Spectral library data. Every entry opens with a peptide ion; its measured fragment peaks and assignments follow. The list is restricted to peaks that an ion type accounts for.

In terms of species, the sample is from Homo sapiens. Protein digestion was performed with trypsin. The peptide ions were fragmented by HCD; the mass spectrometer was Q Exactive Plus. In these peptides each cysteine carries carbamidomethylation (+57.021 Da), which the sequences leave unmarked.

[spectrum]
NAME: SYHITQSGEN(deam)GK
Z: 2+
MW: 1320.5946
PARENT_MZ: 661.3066
# m/z, rel. int., Annotation
101.071, 247, Q immonium
102.055, 77, E immonium
110.071, 979, H immonium
129.102, 1000, y(1)-H2O
130.086, 337, y(1)-NH3
136.076, 459, Y immonium
147.112, 403, y(1)
186.124, 80, y(2)-H2O
187.108, 98, y(2)-NH3
204.134, 370, y(2)
223.107, 157, a(2)
319.161, 139, y(3)
370.148, 226, b(3)-H2O
388.160, 558, b(3)
501.241, 79, b(4)
536.257, 156, y(10)++
652.798, 137, parent-NH3++
821.358, 379, y(8)
934.430, 173, y(9)
Conf.: 0.99

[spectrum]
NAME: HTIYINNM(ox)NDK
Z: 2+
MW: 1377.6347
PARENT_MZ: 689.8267
# m/z, rel. int., Annotation
110.071, 1000, H immonium
129.102, 277, y(1)-H2O
130.086, 106, y(1)-NH3
136.076, 224, Y immonium
147.113, 129, y(1)
211.119, 102, a(2)
221.103, 51, b(2)-H2O
239.114, 534, b(2)
262.139, 63, y(2)
334.186, 54, b(3)-H2O
376.180, 77, y(3)
378.200, 50, internal TIY
459.217, 41, y(4)-CH4SO
515.261, 85, b(4)
637.255, 59, y(5)
657.825, 50, parent-CH4SO++
680.816, 154, parent-H2O++
751.297, 98, y(6)
800.386, 69, y(7)-CH4SO
864.388, 82, y(7)
963.451, 136, y(8)-CH4SO
1027.452, 99, y(8)
1076.536, 157, y(9)-CH4SO
1140.535, 137, y(9)
1177.582, 91, y(10)-CH4SO
1241.577, 66, y(10)
Conf.: 0.99

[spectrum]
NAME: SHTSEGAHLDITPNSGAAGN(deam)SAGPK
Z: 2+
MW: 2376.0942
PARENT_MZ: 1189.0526
# m/z, rel. int., Annotation
225.098, 233, b(2)
301.187, 296, y(3)
459.254, 1000, y(5)
524.204, 244, b(5)-H2O
574.281, 196, y(6)
599.242, 213, b(6)
670.271, 387, b(7)
702.344, 235, y(8)
807.333, 381, b(8)
1035.439, 441, b(10)
1128.518, 647, y(13)
1148.516, 426, b(11)
1180.039, 258, parent-H2O++
1229.572, 301, y(14)
1231.558, 472, b(12)-H2O
1342.655, 344, y(15)
1457.678, 339, y(16)
Conf.: 0.98